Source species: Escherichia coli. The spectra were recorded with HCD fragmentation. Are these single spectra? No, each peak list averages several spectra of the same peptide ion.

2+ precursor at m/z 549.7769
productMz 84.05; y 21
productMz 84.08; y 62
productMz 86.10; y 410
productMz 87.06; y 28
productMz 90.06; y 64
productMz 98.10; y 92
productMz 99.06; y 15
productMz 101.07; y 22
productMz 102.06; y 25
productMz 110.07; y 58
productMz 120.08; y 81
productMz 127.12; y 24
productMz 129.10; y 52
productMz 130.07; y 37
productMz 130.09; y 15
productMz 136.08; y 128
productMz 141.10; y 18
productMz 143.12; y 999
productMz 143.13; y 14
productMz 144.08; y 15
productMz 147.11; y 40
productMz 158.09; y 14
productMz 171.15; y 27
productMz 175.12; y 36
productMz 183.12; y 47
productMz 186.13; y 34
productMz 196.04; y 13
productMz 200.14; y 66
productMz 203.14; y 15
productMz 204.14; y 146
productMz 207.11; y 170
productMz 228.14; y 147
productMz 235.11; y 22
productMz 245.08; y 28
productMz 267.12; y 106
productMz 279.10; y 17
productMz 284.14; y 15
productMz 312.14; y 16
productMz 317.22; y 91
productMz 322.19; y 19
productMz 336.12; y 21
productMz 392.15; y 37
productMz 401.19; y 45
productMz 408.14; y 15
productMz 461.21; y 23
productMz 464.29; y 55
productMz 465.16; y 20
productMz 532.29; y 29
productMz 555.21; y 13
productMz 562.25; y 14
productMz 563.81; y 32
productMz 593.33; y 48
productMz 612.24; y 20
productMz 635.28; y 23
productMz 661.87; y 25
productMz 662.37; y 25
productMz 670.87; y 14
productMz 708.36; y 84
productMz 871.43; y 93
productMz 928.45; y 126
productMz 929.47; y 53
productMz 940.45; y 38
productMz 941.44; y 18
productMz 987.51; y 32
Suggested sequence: (+57.02)-LGYDEFLGK
Confidence in the match: high, 99%
Bond coverage: 8 of 8 | Protein: Uncharacterized protein YgeY (ygeY, P65807) | Organism: Escherichia coli
Annotated peaks: imm(E-H2O) 84.05; imm(K-NH3) 84.08; imm(L/I) 86.10; imm(E) 102.06; imm(F) 120.08; y1-H2O 129.10; y1-NH3 130.09; imm(Y) 136.08; a1 143.12; y1 147.11; y2-H2O 186.13; a2 200.14; y2 204.14; b2 228.14; internal DE 245.08; internal YD 279.10; y3 317.22; internal GYD 336.12; internal DEF 392.15; internal YDE 408.14; y4 464.29; internal GYDE 465.16; internal YDEF 555.21; y5 593.33; b5 635.28; y6 708.36; y7 871.43; y8 928.45